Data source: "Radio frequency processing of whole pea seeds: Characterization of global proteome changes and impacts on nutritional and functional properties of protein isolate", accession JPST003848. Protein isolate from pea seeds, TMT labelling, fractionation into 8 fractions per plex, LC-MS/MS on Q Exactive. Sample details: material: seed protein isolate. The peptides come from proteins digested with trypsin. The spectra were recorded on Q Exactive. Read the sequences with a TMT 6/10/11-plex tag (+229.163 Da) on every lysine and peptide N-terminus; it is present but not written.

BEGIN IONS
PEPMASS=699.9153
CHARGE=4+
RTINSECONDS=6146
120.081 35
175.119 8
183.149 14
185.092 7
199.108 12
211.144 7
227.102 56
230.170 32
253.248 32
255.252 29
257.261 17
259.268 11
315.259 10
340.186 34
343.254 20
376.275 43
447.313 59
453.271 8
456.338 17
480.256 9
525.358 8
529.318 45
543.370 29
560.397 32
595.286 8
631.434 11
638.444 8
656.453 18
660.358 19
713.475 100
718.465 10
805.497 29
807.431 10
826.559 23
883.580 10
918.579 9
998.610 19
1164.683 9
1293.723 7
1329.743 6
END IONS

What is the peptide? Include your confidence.
* IISLGIGDTTEPIPEIISSALAK (99%)

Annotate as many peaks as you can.
y1 376.275
y2 447.313
y3 560.397
y4 631.434
y5 718.465
y6 805.497
y7 918.579
b1 343.254
b2 456.338
b3 543.370
b4 656.453
b5 713.475
b6 826.559
b7 883.580
b8 998.610
b11 1329.743
b3-H2O 525.358
b4-H2O 638.444
a1 315.259
internal PI-CO 183.149
internal EP-CO 199.108
internal PI 211.144
internal EP 227.102
internal EPI 340.186
internal IPEI 453.271
cleaved tag 230.170

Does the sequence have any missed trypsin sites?
It has none.

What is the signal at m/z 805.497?
The peak at m/z 805.497 is the ion y6, which here means the last 6 residues (SSALAK), charge 1+.

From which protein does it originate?
Aminotransferase class I/classII large domain-containing protein (KIW84_072703, A0A9D4ZXV3, Pisum sativum), residues 102 to 124.

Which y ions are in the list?
y1, y2, y3, y4, y5, y6 and y7.